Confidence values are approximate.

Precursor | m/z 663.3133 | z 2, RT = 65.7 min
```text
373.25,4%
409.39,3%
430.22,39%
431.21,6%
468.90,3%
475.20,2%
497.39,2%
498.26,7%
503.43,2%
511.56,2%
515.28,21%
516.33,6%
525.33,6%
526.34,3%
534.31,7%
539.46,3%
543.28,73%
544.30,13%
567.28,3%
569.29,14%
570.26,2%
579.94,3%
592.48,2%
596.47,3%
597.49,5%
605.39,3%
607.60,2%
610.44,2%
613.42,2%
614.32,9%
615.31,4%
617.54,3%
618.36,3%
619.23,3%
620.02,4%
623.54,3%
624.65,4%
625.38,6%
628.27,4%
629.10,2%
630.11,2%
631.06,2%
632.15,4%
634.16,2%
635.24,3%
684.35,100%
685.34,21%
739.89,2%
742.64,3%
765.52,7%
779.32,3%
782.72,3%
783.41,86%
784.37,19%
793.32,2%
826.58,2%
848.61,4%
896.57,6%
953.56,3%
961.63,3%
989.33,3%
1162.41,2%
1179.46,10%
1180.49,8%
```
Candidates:
- [-17.0265]-QFNGLVDC[+57.0215]YVK (confidence 99%)
Mods: cyclisation to pyroglutamate on the N-terminus and carbamidomethylation on C8
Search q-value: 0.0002
Organism: Trypanosoma cruzi
Precursor neutral mass: 1324.612 Da
Marked peaks:
| m/z | ion |
|---|---|
| 409.39 | y3 |
| 569.29 | y4 |
| 684.35 | y5 |
| 783.41 | y6 |
| 896.57 | y7 |
| 953.56 | y8 |
| 534.31 | y9^2+ |
| 373.25 | b3 |
| 430.22 | b4 |
| 543.28 | b5 |
| 1179.46 | b10 |
| 625.38 | b6-17 |
| 515.28 | a5 |
| 614.32 | a6 |
| 431.21 | b4 isotope |
| 544.30 | b5 isotope |
| 570.26 | y4 isotope |
| 685.34 | y5 isotope |
| 784.37 | y6 isotope |
| 1180.49 | b10 isotope |

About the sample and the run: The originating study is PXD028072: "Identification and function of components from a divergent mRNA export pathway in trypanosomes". The biological source of the sample is Trypanosoma cruzi Dm28c. Recorded for this sample: strain: Dm28c; genotype: wild type. Digested with trypsin. Mass spectrometer used: LTQ Orbitrap XL ETD. Fragments were measured at unit resolution, so match them within 0.5 m/z.